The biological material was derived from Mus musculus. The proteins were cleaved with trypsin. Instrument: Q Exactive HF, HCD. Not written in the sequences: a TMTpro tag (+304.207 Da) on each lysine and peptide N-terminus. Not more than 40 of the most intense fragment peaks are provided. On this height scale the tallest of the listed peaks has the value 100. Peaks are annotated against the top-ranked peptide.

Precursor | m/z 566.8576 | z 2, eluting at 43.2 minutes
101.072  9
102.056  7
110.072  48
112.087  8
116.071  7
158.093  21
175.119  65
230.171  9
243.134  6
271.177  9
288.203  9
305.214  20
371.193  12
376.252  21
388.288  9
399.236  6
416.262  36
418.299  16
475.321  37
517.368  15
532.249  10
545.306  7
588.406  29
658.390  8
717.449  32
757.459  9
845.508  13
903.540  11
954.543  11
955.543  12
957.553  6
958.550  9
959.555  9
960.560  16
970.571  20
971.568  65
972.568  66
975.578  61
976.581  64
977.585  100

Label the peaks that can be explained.
101.07: immonium Q | 102.06: immonium E | 112.09: immonium R-NH3 | 158.09: y1-NH3 | 175.12: y1 | 271.18: y2-NH3 | 288.20: y2 | 305.21: intact tag | 371.19: int. LEQ | 376.25: b1 | 399.24: y3-NH3 | 416.26: y3 | 475.32: b2 | 545.31: y4 | 588.41: b3 | 658.39: y5 | 717.45: b4 | 757.46: y6 | 845.51: b5

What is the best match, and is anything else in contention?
{"AVLEQLR": "almost certain"}

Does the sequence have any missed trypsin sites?
Missed sites: 0.

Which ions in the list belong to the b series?
b1, b2, b3, b4 and b5.

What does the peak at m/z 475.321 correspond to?
m/z 475.321 corresponds to b2, i.e. the first 2 residues (AV), charge 1+.

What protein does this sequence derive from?
Double-stranded RNA-binding protein Staufen homolog 1 (Stau1, Q9Z108), residues 156 to 162.